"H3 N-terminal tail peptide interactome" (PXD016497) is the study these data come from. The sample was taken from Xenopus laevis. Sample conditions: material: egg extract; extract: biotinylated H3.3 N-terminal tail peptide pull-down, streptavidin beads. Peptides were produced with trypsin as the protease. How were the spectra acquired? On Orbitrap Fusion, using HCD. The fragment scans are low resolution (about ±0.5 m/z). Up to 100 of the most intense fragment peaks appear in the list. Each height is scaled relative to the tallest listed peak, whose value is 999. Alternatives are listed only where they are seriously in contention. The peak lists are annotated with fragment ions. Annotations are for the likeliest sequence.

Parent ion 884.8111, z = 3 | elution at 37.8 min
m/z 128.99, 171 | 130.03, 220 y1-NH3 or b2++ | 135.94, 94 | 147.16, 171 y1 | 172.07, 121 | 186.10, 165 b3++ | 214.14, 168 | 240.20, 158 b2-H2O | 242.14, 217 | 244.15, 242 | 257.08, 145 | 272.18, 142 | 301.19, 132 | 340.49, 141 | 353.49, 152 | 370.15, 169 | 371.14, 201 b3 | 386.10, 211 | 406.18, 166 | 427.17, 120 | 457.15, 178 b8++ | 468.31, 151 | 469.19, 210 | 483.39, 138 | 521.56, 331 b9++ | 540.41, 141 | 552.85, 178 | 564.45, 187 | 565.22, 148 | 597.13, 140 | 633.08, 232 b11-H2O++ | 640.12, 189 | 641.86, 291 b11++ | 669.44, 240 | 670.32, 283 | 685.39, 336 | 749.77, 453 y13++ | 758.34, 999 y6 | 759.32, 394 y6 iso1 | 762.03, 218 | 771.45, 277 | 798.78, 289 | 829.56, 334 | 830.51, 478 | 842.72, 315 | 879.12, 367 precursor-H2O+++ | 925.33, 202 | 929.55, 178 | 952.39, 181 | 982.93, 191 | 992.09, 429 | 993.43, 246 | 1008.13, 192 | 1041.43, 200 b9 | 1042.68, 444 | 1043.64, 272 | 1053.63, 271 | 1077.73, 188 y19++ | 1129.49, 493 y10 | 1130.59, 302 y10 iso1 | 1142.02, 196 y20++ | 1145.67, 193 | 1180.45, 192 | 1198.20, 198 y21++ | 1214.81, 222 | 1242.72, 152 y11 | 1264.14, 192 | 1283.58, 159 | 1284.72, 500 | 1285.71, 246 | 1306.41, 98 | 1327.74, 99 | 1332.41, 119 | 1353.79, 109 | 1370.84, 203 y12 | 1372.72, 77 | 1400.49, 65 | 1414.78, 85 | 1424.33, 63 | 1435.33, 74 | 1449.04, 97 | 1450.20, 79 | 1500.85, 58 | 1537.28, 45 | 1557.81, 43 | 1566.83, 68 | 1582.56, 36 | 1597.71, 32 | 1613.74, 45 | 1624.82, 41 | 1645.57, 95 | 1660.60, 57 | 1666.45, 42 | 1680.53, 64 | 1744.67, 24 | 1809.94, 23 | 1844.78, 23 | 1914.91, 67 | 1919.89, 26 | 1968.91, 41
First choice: KELQATNQQLQQLGNSINQVNRK (99%)
Chemical formula: C110H190N38O38
Intensity explained: 32%
Bonds covered: 11 of 22
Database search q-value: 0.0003
Measured neutral mass: 2651.411 Da
Order not fixed by the main ion series: K1-E2, A5-Q8, G14-I17, N18-R22